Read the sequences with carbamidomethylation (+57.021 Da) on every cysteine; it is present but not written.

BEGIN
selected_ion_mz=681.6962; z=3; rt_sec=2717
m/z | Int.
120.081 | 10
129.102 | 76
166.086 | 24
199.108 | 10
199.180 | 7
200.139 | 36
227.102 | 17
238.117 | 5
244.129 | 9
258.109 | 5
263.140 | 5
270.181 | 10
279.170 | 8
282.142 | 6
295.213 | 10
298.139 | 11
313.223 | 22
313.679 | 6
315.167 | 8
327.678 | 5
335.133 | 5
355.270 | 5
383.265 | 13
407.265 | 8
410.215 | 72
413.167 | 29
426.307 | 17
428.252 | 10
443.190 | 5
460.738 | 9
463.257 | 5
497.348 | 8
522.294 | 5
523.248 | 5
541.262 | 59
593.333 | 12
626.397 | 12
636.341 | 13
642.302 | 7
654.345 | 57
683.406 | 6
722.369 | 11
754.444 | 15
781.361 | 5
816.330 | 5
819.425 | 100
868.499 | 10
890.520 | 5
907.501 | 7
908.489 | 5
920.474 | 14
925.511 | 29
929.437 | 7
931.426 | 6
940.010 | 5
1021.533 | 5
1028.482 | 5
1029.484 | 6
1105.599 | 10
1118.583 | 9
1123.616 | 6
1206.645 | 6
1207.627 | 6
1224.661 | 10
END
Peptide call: AKIIAEGANGPTTPEADKIF 99%
Modified residues: none
Chemical formula: C91H147N23O30
Bond coverage: 18 of 19
Measured neutral mass: 2042.067 Da
Order taken from the database: A1-K2
Explained peaks: [(120.081, "imm F"), (166.086, "y1"), (199.108, "internal-PT"), (200.139, "b2"), (227.102, "internal-PE"), (244.129, "internal-DK"), (258.109, "internal-AEG"), (279.170, "y2"), (295.213, "b3-18"), (298.139, "internal-PEA"), (313.223, "b3"), (315.167, "internal-ADK"), (355.270, "internal-KII"), (407.265, "y3"), (410.215, "y7^2"), (413.167, "internal-PEAD"), (426.307, "b4"), (428.252, "internal-ADKI"), (460.738, "y8^2"), (463.257, "b10^2"), (497.348, "b5"), (522.294, "y4"), (541.262, "internal-PEADK"), (593.333, "y5"), (626.397, "b6"), (654.345, "internal-PEADKI"), (683.406, "b7"), (722.369, "y6"), (754.444, "b8"), (819.425, "y7"), (868.499, "b9"), (907.501, "b10-18"), (908.489, "b10-17"), (920.474, "y8"), (925.511, "b10"), (1021.533, "y9"), (1105.599, "b12-18"), (1118.583, "y10"), (1123.616, "b12"), (1206.645, "b13-18"), (1207.627, "b13-17"), (1224.661, "b13")]

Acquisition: Source organism: Homo sapiens. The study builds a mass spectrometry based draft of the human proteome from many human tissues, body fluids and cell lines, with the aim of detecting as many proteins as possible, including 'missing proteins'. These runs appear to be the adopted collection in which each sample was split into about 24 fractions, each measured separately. The technique used to fragment the peptides was HCD.